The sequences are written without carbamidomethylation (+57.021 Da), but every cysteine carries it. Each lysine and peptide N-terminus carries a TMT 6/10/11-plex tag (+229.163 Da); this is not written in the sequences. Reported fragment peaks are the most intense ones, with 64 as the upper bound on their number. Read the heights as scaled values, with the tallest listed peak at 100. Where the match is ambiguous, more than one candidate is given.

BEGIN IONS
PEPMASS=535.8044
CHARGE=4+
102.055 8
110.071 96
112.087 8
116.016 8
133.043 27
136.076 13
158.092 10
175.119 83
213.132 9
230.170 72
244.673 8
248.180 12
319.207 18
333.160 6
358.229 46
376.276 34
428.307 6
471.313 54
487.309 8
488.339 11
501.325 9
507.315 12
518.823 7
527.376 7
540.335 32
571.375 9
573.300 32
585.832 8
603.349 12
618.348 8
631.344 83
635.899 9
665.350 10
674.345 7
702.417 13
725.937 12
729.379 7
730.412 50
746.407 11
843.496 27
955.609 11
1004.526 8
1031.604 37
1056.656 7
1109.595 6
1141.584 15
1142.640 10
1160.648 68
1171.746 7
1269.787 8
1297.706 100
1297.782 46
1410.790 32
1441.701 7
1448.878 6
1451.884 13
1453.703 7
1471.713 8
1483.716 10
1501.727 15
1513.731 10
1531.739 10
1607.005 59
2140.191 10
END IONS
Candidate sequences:
1. QLCVLHEKTPVSDR | 0.99
Mods: only the fixed ones
Chemical formula: C87[13C]8H160N24[15N]2O27S
Theoretical neutral mass: 2139.1876 Da
Precursor error: +0.4 ppm
Organism: Homo sapiens
Specificity: one end was not made by the enzyme
Fragment ions: 102.06: Imm-E | 110.07: Imm-H | 112.09: Imm-R-NH3 | 133.04: Imm-C(cam) | 158.09: y1-NH3 | 175.12: y1 | 230.17: intact tag | 358.23: b1 | 471.31: b2 | 487.31: int. EK | 573.30: y5 | 603.35: a3 | 631.34: b3 | 674.35: y6 | 702.42: a4 | 730.41: b4 | 843.50: b5 | 1031.60: y7 | 1109.60: b7 | 1142.64: y8-H2O | 1160.65: y8 | 1297.71: y9 | 1410.79: y10 | 2140.19: p

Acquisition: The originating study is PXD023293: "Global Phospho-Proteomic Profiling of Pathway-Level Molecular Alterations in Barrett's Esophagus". Source species: Homo sapiens. The sample: material: esophageal biopsy; multiplexed: Barrett's esophagus, paired adjacent normal and non-Barrett's control biopsies. Enzyme: trypsin. Source instrument: Q Exactive HF-X. Processing: isotope clusters collapsed and converted to charge 1; other peaks left as measured.